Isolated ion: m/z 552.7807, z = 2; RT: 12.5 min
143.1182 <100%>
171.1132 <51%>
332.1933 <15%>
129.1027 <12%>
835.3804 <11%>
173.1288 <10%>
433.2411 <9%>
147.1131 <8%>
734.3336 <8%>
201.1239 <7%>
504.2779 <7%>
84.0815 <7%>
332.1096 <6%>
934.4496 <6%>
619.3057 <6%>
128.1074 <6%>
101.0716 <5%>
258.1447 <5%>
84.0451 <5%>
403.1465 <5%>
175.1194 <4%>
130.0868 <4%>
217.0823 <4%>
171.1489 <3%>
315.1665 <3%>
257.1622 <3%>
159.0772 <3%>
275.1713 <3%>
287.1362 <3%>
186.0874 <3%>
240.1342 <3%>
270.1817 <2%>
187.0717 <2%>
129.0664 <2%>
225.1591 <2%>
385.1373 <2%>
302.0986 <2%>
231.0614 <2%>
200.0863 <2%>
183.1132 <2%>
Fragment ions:
- 175.1194: y1 +R
- 504.2779: y4 +TDI
- 619.3057: y5 +D
- 934.4496: y8 +EVS
- 171.1132: b2 +LG
- 143.1182: a2
- 159.0772: int GE-CO
- 187.0717: int GE
- 217.0823: int DT
- 332.1096: int DTD
- 84.0451: imm. E-H2O
Assignment: LGEVSDTDIR
Confidence in the match: moderate, 65%
Alternative assignments: LGVESDTDIR - very low, 20%
Two adjacent residues could be the other way round.
Observed mass: 1103.547 Da

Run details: Digest: trypsin. The peptide ions were fragmented by HCD.